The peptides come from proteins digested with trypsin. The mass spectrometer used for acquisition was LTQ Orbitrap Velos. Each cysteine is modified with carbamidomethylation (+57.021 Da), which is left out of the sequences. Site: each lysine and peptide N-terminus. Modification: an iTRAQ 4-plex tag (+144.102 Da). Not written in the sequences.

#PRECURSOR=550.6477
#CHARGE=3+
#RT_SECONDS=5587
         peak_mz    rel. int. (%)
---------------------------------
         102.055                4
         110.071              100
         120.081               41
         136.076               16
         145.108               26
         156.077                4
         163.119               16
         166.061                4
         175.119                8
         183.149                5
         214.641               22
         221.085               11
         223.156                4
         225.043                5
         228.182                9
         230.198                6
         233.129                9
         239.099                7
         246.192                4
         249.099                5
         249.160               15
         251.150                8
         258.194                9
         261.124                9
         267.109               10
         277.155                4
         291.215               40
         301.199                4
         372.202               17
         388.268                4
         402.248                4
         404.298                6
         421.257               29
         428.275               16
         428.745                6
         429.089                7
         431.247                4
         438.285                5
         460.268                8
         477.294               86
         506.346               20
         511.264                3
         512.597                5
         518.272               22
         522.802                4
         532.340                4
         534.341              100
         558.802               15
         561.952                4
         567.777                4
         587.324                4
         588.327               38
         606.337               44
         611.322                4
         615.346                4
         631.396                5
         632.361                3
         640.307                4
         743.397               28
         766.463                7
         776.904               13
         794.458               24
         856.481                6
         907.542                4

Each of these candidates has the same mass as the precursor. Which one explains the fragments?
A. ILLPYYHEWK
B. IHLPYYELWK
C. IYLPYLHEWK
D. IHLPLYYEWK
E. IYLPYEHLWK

IYLPYLHEWK, option C. b and y ions that find a matching peak: 9 for A, 4 for B, 17 for C, 6 for D and 12 for E.

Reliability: confident, 99%
What each peak is: 102.055: immonium E; 110.071: immonium H; 136.076: immonium Y; 145.108: intact tag; 223.156: int LH-CO; 230.198: a1; 233.129: int PY-CO; 249.099: int HE-H2O; 249.160: int YL-CO; 251.150: int LH; 258.194: b1; 261.124: int PY; 267.109: int HE; 277.155: int YL; 291.215: y1; 372.202: y4^2; 421.257: b2; 428.745: y5^2; 460.268: y2-NH3; 477.294: y2; 506.346: a3; 511.264: int PYLH; 522.802: b7^2; 534.341: b3; 558.802: y7^2; 587.324: b8^2; 588.327: y3-H2O; 606.337: y3; 615.346: y8^2; 631.396: b4; 640.307: int PYLHE; 743.397: y4; 766.463: a5; 794.458: b5; 856.481: y5; 907.542: b6